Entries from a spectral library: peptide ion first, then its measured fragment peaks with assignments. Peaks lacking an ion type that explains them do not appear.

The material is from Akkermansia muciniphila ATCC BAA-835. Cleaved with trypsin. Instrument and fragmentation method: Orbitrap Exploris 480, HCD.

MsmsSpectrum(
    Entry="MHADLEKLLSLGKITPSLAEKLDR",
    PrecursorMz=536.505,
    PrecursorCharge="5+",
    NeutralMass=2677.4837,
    ions=[(102.055, 8.5, "immonium E"), (104.053, 19.7, "immonium M"), (110.071, 10.7, "immonium H"), (173.129, 8.3, "internal-LS-CO"), (175.119, 18.3, "y1"), (186.123, 15.5, "internal-GK"), (187.144, 5.8, "internal-IT-CO"), (201.124, 5.1, "internal-LS"), (215.140, 7.0, "internal-IT"), (241.112, 6.7, "a2"), (266.165, 7.4, "y4(2+)"), (269.107, 47.6, "b2"), (290.146, 6.3, "y2"), (321.680, 5.4, "y5-H2O(2+)"), (340.144, 7.5, "b3"), (343.529, 7.7, "y9(3+)"), (366.205, 6.9, "y6(2+)"), (403.229, 23.4, "y3"), (422.752, 6.3, "y7(2+)"), (455.171, 14.3, "b4"), (460.742, 6.3, "b8-H2O(2+)"), (466.264, 8.0, "y8(2+)"), (469.743, 10.4, "b8(2+)"), (476.612, 6.6, "y13(3+)"), (505.787, 6.1, "y9-H2O(2+)"), (510.298, 24.6, "y23(5+)"), (510.496, 36.5, "y23(5+) M+1"), (510.698, 15.7, "y23(5+) M+2"), (514.305, 6.4, "y14(3+)"), (514.790, 100.0, "y9(2+)"), (526.284, 6.0, "b9(2+)"), (531.327, 20.4, "y4"), (532.900, 5.2, "p-H2O(5+)"), (533.101, 11.8, "p-NH3(5+)"), (533.301, 11.0, "p-NH3(5+) M+1"), (543.317, 19.7, "y15(3+)"), (556.304, 7.6, "y10-H2O(2+)"), (560.794, 4.8, "b10-H2O(2+)"), (565.313, 55.8, "y10(2+)"), (568.256, 12.8, "b5"), (569.797, 5.9, "b10(2+)"), (581.011, 30.3, "y16(3+)"), (612.336, 11.0, "b17(3+)"), (618.706, 16.6, "y17(3+)"), (621.854, 18.3, "y11(2+)"), (654.850, 4.6, "b12(2+)"), (660.368, 23.0, "y5"), (670.381, 6.4, "p(4+)"), (685.896, 4.9, "y12(2+)"), (697.292, 22.1, "b6"), (704.418, 4.7, "y19(3+)"), (718.896, 8.3, "b13(2+)"), (731.405, 25.4, "y6"), (814.473, 11.0, "y15(2+)"), (825.399, 6.2, "b7"), (844.489, 8.2, "y7"), (931.519, 11.1, "y8"), (1028.573, 16.3, "y9"), (1129.615, 5.9, "y10")]
)
Probability: 99%

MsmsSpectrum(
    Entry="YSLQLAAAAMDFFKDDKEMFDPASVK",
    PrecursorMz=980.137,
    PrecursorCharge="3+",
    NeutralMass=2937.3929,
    ions=[(101.071, 10.3, "immonium Q"), (102.055, 9.1, "immonium E"), (120.081, 13.1, "immonium F"), (129.102, 18.8, "y1-H2O"), (136.076, 24.9, "immonium Y"), (223.108, 9.6, "a2"), (233.093, 9.1, "b2-H2O"), (242.150, 27.9, "y5-H2O(2+)"), (251.101, 19.9, "b2"), (329.184, 15.7, "internal-SLQ"), (346.176, 24.2, "b3-H2O"), (492.244, 25.0, "b4"), (501.303, 100.0, "y5"), (576.282, 25.3, "y10(2+)"), (605.330, 10.6, "b5"), (755.368, 20.0, "y13(2+)"), (763.387, 11.5, "y7"), (902.448, 9.8, "y15(2+)"), (1023.482, 10.4, "y9"), (1025.478, 15.4, "y17(2+)"), (1061.003, 16.8, "y18(2+)"), (1132.035, 41.2, "y20(2+)"), (1151.570, 12.1, "y10"), (1167.546, 66.0, "y21(2+)"), (1224.079, 33.3, "y22(2+)"), (1279.605, 10.1, "y23-NH3(2+)"), (1288.123, 10.4, "y23(2+)")]
)
Probability: 99%